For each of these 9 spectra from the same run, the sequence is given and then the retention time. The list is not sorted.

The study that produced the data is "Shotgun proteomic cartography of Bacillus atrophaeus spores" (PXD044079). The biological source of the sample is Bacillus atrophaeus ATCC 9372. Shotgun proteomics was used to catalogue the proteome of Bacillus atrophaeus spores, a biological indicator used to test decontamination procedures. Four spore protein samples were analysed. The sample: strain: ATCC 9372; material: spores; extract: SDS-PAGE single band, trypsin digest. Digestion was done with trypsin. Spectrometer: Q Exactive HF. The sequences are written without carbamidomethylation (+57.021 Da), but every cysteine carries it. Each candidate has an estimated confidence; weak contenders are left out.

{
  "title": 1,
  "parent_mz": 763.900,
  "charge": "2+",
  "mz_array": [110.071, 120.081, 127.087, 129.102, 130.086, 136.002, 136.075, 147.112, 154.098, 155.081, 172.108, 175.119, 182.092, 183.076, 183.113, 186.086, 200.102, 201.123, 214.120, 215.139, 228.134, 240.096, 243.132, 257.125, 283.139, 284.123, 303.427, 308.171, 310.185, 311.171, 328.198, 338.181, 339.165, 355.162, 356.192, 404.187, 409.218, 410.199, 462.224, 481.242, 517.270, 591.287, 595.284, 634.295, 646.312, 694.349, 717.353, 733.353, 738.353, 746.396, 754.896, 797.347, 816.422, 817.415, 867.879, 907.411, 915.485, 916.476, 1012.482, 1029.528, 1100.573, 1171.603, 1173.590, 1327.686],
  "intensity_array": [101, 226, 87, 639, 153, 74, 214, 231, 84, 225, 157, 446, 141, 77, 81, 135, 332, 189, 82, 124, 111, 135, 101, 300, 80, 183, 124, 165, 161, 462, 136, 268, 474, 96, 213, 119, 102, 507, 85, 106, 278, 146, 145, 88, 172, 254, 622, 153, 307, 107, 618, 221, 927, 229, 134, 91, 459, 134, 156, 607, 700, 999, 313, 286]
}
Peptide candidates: {"QAGVAANVVAEINDR": "firm, 99%"}
Peak assignments:
- a(2), 172.11
- y(1), 175.12
- b(2)-H2O, 182.09
- b(2)-NH3, 183.08
- int. AN, 186.09
- b(2), 200.10
- int. NV, 214.12
- int. EI-CO, 215.14
- int. IN, 228.13
- b(3)-NH3, 240.10
- int. EI, 243.13
- b(3), 257.13
- a(4), 328.20
- b(4)-H2O, 338.18
- b(4)-NH3, 339.17
- b(4), 356.19
- y(3), 404.19
- b(5)-H2O, 409.22
- b(5)-NH3, 410.20
- b(6)-NH3, 481.24
- y(4), 517.27
- b(7)-NH3, 595.28
- y(5), 646.31
- b(8)-NH3, 694.35
- y(6), 717.35
- parent-H2O²⁺, 754.90
- y(7), 816.42
- y(8), 915.49
- y(9), 1029.53
- y(10), 1100.57
- y(11), 1171.60
- y(13), 1327.69
tR = 83.6 min

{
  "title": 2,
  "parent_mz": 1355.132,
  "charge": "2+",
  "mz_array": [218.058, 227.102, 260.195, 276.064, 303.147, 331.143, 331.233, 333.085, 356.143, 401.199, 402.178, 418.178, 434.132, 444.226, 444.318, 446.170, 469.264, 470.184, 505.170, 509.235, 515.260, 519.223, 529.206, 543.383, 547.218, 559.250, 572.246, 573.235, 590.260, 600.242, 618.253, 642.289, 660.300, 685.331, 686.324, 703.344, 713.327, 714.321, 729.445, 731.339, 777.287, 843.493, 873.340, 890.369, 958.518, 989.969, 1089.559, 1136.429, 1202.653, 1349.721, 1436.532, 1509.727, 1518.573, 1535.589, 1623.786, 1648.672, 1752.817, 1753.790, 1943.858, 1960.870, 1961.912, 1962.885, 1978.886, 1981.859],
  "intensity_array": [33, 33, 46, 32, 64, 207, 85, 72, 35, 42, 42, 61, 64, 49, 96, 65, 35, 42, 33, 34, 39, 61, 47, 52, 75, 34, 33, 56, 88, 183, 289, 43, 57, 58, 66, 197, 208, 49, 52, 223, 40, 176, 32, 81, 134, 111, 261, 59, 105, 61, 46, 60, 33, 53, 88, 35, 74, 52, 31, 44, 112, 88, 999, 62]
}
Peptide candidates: {"LATDCGIPEENCFIMDNGEVLALK": "firm, 99%"}
Peak assignments:
- int. CG, 218.06
- int. PE, 227.10
- y(2), 260.20
- int. DC, 276.06
- int. CGI, 331.14
- y(3), 331.23
- int. DCG, 333.09
- int. PEE, 356.14
- b(4), 401.20
- int. TDCG, 434.13
- y(4), 444.32
- int. DCGI, 446.17
- int. PEEN, 470.18
- y(5), 543.38
- a(6), 590.26
- b(6)-H2O, 600.24
- b(6), 618.25
- a(7), 703.34
- b(7)-H2O, 713.33
- y(7), 729.45
- b(7), 731.34
- int. PEENCF, 777.29
- y(8), 843.49
- y(9), 958.52
- y(17)²⁺, 989.97
- y(10), 1089.56
- y(11), 1202.65
- y(12), 1349.72
- y(13), 1509.73
- y(14), 1623.79
- y(15), 1752.82
- y(17)-NH3, 1961.91
- y(17), 1978.89
tR = 113.2 min

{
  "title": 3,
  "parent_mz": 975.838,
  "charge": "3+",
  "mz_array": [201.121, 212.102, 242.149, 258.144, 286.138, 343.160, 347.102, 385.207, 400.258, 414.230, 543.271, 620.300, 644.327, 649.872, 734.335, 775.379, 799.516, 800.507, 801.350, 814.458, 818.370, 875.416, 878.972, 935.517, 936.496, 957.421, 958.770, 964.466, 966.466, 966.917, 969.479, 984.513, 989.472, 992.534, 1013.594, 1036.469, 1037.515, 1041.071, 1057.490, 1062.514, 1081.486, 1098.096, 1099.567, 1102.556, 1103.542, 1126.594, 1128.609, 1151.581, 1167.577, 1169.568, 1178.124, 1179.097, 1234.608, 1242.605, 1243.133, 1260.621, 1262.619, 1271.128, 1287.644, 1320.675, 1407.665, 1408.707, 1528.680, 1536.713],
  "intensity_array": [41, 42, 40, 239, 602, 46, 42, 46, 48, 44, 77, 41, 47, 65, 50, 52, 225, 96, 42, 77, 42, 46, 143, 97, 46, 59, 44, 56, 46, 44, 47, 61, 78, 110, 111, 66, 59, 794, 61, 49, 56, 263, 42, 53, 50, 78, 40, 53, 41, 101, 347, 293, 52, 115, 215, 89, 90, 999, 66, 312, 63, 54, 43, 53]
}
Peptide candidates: {"DGIVGECNPNIEMVVIGDVDLEILRR": "good, 90%"}
Peak assignments:
- int. NP, 212.10
- a(3), 258.14
- b(3), 286.14
- int. GEC, 347.10
- b(4), 385.21
- y(6)²⁺, 400.26
- y(11)²⁺, 649.87
- y(6), 799.52
- y(14)²⁺, 814.46
- y(15)²⁺, 878.97
- y(16)²⁺, 935.52
- y(17)²⁺, 992.53
- y(8), 1013.59
- y(18)²⁺, 1041.07
- y(19)²⁺, 1098.10
- y(20)²⁺, 1178.12
- y(22)-NH3²⁺, 1262.62
- y(22)²⁺, 1271.13
- y(23)²⁺, 1320.68
- b(14), 1528.68
tR = 120.2 min

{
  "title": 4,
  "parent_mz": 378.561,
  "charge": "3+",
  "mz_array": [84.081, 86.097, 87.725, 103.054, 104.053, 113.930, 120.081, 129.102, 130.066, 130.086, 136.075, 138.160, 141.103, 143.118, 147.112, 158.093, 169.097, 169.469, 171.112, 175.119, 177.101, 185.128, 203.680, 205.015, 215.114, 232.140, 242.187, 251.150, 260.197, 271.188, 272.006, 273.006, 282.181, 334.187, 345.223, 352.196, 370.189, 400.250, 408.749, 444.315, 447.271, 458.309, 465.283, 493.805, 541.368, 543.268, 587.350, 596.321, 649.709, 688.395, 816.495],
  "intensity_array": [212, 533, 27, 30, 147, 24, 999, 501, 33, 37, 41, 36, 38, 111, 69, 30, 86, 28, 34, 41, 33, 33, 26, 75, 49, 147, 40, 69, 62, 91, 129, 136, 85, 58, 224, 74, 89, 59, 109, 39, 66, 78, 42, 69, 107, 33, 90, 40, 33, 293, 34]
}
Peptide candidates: {"FGLKTELLGR": "firm, 99%"}
Peak assignments:
- K-NH3 immonium, 84.08
- L/I immonium, 86.10
- F immonium, 120.08
- int. GL-CO, 143.12
- y(1)-NH3, 158.09
- int. GL, 171.11
- y(1), 175.12
- a(2), 177.10
- y(2)-NH3, 215.11
- y(2), 232.14
- int. LK, 242.19
- y(3), 345.22
- y(7)²⁺, 408.75
- y(4), 458.31
- y(9)²⁺, 493.81
- y(5), 587.35
- y(6), 688.40
- y(7), 816.50
tR = 73.1 min

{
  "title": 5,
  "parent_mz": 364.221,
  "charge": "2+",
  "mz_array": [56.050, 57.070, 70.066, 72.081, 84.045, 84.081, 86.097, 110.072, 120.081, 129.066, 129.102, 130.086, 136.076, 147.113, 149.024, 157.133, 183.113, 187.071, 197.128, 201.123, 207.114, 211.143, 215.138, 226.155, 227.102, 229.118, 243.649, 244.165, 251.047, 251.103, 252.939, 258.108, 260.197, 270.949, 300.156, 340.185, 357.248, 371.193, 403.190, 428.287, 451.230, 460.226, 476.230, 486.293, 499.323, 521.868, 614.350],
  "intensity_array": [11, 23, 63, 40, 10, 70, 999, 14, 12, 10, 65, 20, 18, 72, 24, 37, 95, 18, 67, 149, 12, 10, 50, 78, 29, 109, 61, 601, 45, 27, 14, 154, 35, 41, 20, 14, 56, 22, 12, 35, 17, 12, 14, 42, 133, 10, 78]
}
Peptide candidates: {"LDAALPK": "firm, 99%"}
Peak assignments:
- P immonium, 70.07
- K-NH3 immonium, 84.08
- L/I immonium, 86.10
- y(1)-H2O, 129.10
- y(1)-NH3, 130.09
- y(1), 147.11
- int. DA, 187.07
- a(2), 201.12
- int. LP, 211.14
- y(2)-H2O, 226.16
- b(2), 229.12
- y(2), 244.17
- int. DAA, 258.11
- b(3), 300.16
- y(3), 357.25
- b(4), 371.19
- y(4), 428.29
- y(5), 499.32
- y(6), 614.35
tR = 47.4 min

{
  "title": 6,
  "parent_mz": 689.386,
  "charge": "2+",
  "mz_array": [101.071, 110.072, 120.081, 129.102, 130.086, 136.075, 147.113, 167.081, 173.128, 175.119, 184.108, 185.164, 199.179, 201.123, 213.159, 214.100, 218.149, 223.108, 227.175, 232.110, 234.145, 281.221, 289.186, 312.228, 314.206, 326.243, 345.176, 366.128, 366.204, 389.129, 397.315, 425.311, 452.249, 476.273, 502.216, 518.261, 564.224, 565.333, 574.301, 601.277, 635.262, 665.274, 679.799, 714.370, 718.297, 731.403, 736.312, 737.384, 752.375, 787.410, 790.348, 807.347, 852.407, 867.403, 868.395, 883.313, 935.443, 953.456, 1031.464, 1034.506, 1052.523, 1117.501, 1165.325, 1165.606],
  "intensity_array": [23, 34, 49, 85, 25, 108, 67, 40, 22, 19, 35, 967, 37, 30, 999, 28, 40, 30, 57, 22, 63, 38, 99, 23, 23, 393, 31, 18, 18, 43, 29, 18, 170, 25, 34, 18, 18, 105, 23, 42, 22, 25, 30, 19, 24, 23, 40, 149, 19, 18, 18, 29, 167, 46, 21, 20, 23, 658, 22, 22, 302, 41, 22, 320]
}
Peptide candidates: {"VILVTDGDIYAAK": "firm, 99%"}
Peak assignments:
- y(1)-H2O, 129.10
- y(1)-NH3, 130.09
- Y immonium, 136.08
- y(1), 147.11
- a(2), 185.16
- int. IL-CO, 199.18
- y(2)-NH3, 201.12
- b(2), 213.16
- y(2), 218.15
- int. IL, 227.18
- y(3), 289.19
- int. LVT, 314.21
- b(3), 326.24
- int. TDGD, 389.13
- a(4), 397.32
- b(4), 425.31
- y(4), 452.25
- y(5), 565.33
- y(11)-H2O²⁺, 574.30
- y(7), 737.38
- y(8), 852.41
- y(9)-H2O, 935.44
- y(9), 953.46
- y(10)-H2O, 1034.51
- y(10), 1052.52
- y(11), 1165.61
Further peaks fit a co-eluting peptide: QMSYDEFLESK, 2+, precursor 688.81. Ions: y(2) 234.15, y(4) 476.27, y(6) 752.38, y(7) 867.40, y(9) 1117.50
tR = 88.5 min

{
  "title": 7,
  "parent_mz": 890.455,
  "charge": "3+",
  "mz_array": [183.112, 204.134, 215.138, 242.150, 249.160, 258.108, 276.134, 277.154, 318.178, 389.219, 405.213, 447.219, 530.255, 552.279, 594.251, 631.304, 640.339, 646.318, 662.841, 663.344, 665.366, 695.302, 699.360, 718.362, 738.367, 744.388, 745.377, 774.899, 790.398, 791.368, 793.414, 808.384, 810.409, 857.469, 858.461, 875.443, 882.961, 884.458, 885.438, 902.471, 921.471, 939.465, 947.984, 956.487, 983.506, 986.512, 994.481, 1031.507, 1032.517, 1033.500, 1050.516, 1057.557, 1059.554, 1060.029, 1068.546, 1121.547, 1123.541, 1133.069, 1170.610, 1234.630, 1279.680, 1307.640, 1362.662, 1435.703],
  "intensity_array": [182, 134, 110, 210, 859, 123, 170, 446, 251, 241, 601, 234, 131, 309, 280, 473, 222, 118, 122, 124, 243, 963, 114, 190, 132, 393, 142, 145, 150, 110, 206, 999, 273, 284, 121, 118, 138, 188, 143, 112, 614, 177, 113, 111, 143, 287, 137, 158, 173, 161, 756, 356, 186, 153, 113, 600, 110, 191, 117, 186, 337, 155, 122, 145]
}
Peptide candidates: {"YLQFLQEQKEQLAEIITM[Oxidation]ENGK": "firm, 99%"}
Peak assignments:
- y(2), 204.13
- int. IT, 215.14
- int. LQ, 242.15
- a(2), 249.16
- int. QE, 258.11
- int. QF, 276.13
- b(2), 277.15
- y(3), 318.18
- int. LQF, 389.22
- b(3), 405.21
- y(4), 447.22
- y(5)-CH4SO, 530.26
- b(4), 552.28
- y(5), 594.25
- y(6)-CH4SO, 631.30
- b(5), 665.37
- y(6), 695.30
- b(11)²⁺, 718.36
- y(7)-CH4SO, 744.39
- b(12)²⁺, 774.90
- y(7)-NH3, 791.37
- b(6), 793.41
- y(7), 808.38
- b(13)²⁺, 810.41
- y(8)-CH4SO, 857.47
- parent-H2O³⁺, 884.46
- y(8), 921.47
- y(9)-CH4SO, 986.51
- y(17)-NH3²⁺, 994.48
- b(8)-H2O, 1032.52
- b(8)-NH3, 1033.50
- b(8), 1050.52
- y(18)²⁺, 1059.55
- y(10), 1121.55
- y(19)²⁺, 1133.07
- y(11), 1234.63
- b(10), 1307.64
- b(11), 1435.70
tR = 110.8 min

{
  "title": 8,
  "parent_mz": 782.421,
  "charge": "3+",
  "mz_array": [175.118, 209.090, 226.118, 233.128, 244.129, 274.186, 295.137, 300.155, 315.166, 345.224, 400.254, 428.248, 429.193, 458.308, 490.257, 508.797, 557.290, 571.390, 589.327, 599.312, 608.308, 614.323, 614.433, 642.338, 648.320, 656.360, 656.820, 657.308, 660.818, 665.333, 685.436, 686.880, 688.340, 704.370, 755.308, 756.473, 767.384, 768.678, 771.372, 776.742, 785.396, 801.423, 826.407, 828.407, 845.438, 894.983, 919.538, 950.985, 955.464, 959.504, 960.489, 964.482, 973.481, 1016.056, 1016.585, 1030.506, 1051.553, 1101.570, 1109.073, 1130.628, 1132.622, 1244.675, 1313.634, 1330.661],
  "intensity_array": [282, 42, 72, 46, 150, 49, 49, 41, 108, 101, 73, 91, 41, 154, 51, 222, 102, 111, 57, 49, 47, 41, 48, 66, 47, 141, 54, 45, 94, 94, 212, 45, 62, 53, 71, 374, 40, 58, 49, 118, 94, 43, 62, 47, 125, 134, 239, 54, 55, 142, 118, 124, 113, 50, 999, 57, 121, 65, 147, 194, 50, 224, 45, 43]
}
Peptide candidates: {"KDAIEVESTKNNPYANIIAVR": "firm, 99%"}
Peak assignments:
- y(1), 175.12
- b(2)-H2O, 226.12
- b(2), 244.13
- y(2), 274.19
- int. DAI, 300.16
- b(3), 315.17
- y(3), 345.22
- a(4), 400.25
- b(4), 428.25
- int. DAIE, 429.19
- y(4), 458.31
- y(9)²⁺, 508.80
- b(5), 557.29
- y(5), 571.39
- b(11)-H2O²⁺, 599.31
- b(11)²⁺, 608.31
- y(11)-NH3²⁺, 614.32
- b(6), 656.36
- b(12)-NH3²⁺, 656.82
- b(12)²⁺, 665.33
- y(6), 685.44
- y(12)²⁺, 686.88
- y(7), 756.47
- b(7)-H2O, 767.38
- parent-NH3³⁺, 776.74
- b(7), 785.40
- y(15)²⁺, 845.44
- y(16)²⁺, 894.98
- y(8), 919.54
- y(17)-NH3²⁺, 950.99
- b(9)-H2O, 955.46
- y(17)²⁺, 959.50
- b(9), 973.48
- y(18)²⁺, 1016.06
- y(9), 1016.59
- y(19)²⁺, 1051.55
- b(10), 1101.57
- y(20)²⁺, 1109.07
- y(10), 1130.63
- y(11), 1244.68
tR = 78.6 min

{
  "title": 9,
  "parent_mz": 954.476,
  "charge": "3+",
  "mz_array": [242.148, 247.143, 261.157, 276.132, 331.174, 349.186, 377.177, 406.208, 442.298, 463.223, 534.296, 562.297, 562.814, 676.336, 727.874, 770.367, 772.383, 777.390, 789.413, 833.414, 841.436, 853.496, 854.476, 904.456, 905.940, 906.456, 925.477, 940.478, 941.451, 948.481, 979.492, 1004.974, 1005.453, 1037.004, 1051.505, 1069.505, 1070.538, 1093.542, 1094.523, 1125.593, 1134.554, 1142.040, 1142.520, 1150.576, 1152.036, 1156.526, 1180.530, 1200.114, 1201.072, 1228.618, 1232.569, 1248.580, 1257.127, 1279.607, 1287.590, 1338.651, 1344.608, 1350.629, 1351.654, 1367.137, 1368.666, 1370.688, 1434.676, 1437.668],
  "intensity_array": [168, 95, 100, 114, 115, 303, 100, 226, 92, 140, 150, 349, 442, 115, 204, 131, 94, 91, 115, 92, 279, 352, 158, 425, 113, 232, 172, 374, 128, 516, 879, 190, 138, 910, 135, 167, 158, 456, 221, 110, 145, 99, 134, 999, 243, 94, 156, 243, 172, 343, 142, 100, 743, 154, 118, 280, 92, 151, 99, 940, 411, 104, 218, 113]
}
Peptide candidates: {"KGYGGVNIDFEQVSAGDRDLFTGFLR": "firm, 98%"}
Peak assignments:
- int. LF, 261.16
- b(3)-H2O, 331.17
- b(3), 349.19
- b(4), 406.21
- b(5), 463.22
- b(6), 562.30
- y(9)²⁺, 562.81
- b(7), 676.34
- y(13)²⁺, 727.87
- b(8), 789.41
- y(15)²⁺, 841.44
- y(7), 853.50
- b(9), 904.46
- y(16)²⁺, 905.94
- parent-H2O³⁺, 948.48
- y(17)²⁺, 979.49
- b(19)²⁺, 1004.97
- y(18)²⁺, 1037.00
- b(10), 1051.51
- y(19)²⁺, 1093.54
- y(20)-NH3²⁺, 1142.04
- y(20)²⁺, 1150.58
- y(21)²⁺, 1200.11
- y(22)²⁺, 1228.62
- y(23)²⁺, 1257.13
- y(24)²⁺, 1338.65
tR = 111.2 min